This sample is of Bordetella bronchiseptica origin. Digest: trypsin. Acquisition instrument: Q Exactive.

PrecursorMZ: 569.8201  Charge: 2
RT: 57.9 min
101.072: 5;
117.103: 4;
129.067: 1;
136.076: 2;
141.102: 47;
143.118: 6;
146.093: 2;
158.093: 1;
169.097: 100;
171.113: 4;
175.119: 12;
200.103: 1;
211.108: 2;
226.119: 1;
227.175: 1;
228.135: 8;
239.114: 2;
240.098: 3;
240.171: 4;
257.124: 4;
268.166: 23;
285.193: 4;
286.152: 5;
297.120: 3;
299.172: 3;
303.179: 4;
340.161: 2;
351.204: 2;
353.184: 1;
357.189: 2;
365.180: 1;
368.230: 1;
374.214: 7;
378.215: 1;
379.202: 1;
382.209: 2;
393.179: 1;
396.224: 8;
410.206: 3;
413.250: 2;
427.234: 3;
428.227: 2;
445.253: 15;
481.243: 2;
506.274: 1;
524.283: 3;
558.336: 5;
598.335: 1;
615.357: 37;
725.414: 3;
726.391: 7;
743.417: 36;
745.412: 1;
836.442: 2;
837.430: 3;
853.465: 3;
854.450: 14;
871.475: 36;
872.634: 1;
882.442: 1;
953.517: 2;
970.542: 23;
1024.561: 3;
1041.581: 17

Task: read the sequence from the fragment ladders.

Taking the precursor at m/z 569.8201 with its charge of 2+, we get a neutral mass of 1137.626 Da.

y series from the C-terminal end, starting value H2O + H+ (19.018):
y1 175.119: +156.101 = R
y2 303.179: +128.060 = Q
y3 374.214: +71.035 = A
y4 445.253: +71.039 = A
y5 558.336: +113.083 = L/I
y6 615.357: +57.021 = G
y7 743.417: +128.060 = Q
y8 871.475: +128.058 = Q
y9 970.542: +99.067 = V
y10 1041.581: +71.039 = A
Step from the last y ion to MH+: 97.05 = P

Here is the b series, read from the N-terminus and starting from a proton (1.007):
b2 169.097: +168.090 = a gap (could be A + P, in either order)
b3 268.166: +99.069 = V
b4 396.224: +128.058 = Q
b5 524.283: +128.059 = Q

The peptide assignment is PAVQQGLAAQR, for which the calculated mass is 1137.625 Da. The mass differences alone cannot distinguish L from I.

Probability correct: 99%
Ions assigned: immonium Q = 101.072, a2 = 141.102, AV-CO internal = 143.118, y1-NH3 = 158.093, b2 = 169.097, AV internal = 171.113, y1 = 175.119, AQ internal = 200.103, VQ internal = 228.135, a3 = 240.171, QQ internal = 257.124, b3 = 268.166, y2-NH3 = 286.152, AVQ internal = 299.172, y2 = 303.179, y3-NH3 = 357.189, a4 = 368.230, y3 = 374.214, b4-H2O = 378.215, b4-NH3 = 379.202, b4 = 396.224, y4-NH3 = 428.227, y4 = 445.253, b5-H2O = 506.274, b5 = 524.283, y5 = 558.336, y6-NH3 = 598.335, y6 = 615.357, y7-NH3 = 726.391, y7 = 743.417, y8-NH3 = 854.450, y8 = 871.475, y9-NH3 = 953.517, y9 = 970.542, y10-NH3 = 1024.561, y10 = 1041.581